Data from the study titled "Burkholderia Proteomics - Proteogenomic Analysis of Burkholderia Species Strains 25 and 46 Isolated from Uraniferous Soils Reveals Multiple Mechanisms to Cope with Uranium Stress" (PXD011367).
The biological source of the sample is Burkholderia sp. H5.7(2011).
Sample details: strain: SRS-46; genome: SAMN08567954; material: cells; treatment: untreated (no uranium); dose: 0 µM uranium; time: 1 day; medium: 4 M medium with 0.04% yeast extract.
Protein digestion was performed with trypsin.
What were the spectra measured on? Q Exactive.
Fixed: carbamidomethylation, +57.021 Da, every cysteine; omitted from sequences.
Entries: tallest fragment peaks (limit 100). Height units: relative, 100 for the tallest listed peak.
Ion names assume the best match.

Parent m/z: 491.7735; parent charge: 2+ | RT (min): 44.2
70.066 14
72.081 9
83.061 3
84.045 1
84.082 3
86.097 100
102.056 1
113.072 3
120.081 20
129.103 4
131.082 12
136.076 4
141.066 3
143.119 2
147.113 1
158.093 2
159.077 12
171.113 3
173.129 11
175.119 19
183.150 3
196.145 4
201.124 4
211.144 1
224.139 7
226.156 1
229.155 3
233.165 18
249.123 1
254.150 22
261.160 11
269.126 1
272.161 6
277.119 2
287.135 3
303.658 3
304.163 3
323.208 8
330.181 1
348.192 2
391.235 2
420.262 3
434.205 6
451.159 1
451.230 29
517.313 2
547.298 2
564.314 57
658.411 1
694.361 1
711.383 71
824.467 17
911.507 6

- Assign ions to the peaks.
  - 175.119: y1 +R
- 304.163: y2 +E
- 451.230: y3 +F
- 564.314: y4 +L
- 711.383: y5 +F
- 824.467: y6 +L
- 911.507: y7 +S
- 159.077: b2 +AS
- 272.161: b3 +L
- 158.093: y1-NH3
- 287.135: y2-NH3
- 434.205: y3-NH3
- 694.361: y5-NH3
- 141.066: b2-H2O
- 254.150: b3-H2O
- 131.082: a2
- 173.129: SL-CO internal
- 201.124: SL internal
- 233.165: LF-CO internal
- 249.123: FE-CO internal
- 261.160: LF internal
- 277.119: FE internal
- 330.181: SLF-H2O internal
- 348.192: SLF internal
- 84.045: immonium E-H2O
- 86.097: immonium L/I
- 102.056: immonium E
- 120.081: immonium F

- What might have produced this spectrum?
  #1 ASLFLFER, probability 99%

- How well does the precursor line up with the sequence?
  The error is +4.1 ppm relative to the theoretical m/z of 491.7715.

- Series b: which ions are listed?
  b2 and b3.